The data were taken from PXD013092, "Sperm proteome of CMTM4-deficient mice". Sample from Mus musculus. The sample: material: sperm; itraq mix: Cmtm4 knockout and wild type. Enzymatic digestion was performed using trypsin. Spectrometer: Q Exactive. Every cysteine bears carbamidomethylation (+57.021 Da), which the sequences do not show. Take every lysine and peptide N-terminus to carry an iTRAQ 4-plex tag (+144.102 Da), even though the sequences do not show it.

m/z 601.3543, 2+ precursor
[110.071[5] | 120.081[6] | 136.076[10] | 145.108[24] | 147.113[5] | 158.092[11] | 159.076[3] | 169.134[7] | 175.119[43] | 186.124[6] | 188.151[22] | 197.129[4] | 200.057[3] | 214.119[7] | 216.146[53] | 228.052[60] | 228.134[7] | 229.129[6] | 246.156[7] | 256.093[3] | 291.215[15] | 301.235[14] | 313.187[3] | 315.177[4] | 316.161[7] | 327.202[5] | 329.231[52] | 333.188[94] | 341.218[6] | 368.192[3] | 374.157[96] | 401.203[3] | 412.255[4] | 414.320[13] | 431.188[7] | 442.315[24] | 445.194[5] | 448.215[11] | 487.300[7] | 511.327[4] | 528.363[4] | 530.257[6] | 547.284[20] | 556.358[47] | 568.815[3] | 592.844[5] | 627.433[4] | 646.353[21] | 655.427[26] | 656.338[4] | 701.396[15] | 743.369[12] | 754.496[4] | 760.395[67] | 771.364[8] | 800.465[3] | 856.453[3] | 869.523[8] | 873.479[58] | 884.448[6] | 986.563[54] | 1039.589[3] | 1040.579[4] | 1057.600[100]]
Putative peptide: ALLNVVDSAR
Assignment confidence: 99%
Modifications: only the fixed ones | Precursor error: -0.6 ppm | Share of listed intensity explained: 67% | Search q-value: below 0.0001 | Protein: 5'-3' exonuclease PLD3 (Pld3, O35405) | Residues: 308-317 | Measured neutral mass: 1200.694 Da | Residues the ladder does not order: none
Marked peaks:
* 145.108 = tag ion
* 158.092 = y1-NH3
* 159.076 = SA internal
* 175.119 = y1
* 186.124 = NV-CO internal
* 188.151 = a1
* 214.119 = NV internal
* 216.146 = b1
* 228.134 = LN internal
* 229.129 = y2-NH3
* 246.156 = y2
* 301.235 = a2
* 313.187 = NVV internal
* 315.177 = y3-H2O
* 316.161 = y3-NH3
* 327.202 = LNV internal
* 329.231 = b2
* 333.188 = y3
* 341.218 = LLN internal
* 401.203 = VVDS internal
* 414.320 = a3
* 431.188 = y4-NH3
* 442.315 = b3
* 448.215 = y4
* 528.363 = a4
* 530.257 = y5-NH3
* 547.284 = y5
* 556.358 = b4
* 592.844 = prec-NH3++
* 627.433 = a5
* 646.353 = y6
* 655.427 = b5
* 743.369 = y7-NH3
* 754.496 = b6
* 760.395 = y7
* 856.453 = y8-NH3
* 869.523 = b7
* 873.479 = y8
* 986.563 = y9